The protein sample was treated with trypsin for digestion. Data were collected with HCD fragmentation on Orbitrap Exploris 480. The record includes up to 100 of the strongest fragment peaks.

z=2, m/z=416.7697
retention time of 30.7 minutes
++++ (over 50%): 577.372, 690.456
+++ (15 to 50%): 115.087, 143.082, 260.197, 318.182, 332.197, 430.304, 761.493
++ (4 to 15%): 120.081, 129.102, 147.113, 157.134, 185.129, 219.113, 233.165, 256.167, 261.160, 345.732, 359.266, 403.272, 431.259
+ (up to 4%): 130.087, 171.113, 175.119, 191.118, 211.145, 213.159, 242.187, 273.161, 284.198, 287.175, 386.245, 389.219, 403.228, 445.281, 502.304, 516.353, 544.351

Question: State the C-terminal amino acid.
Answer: The residue is lysine (K).

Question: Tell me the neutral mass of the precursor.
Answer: 831.525 Da, i.e. (m/z − 1.00728) × 2.

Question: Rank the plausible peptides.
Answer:
#1 AAIFAVLK [high]

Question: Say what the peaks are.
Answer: a2 = 115.087, imm. F = 120.081, y1-H2O = 129.102, y1-NH3 = 130.087, b2 = 143.082, y1 = 147.113, internal AI-CO = 157.134, internal AV = 171.113, internal AI = 185.129, internal FA-CO = 191.118, internal VL = 213.159, internal FA = 219.113, internal IF-CO = 233.165, y2-H2O = 242.187, b3 = 256.167, y2 = 260.197, internal IF = 261.160, internal AVL = 284.198, internal FAV = 318.182, internal AIF = 332.197, y6++ = 345.732, y3 = 359.266, y4 = 430.304, y5 = 577.372, y6 = 690.456, y7 = 761.493

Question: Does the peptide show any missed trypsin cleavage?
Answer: Missed cleavages: none.

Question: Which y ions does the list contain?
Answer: y1, y2, y3, y4, y5, y6 and y7.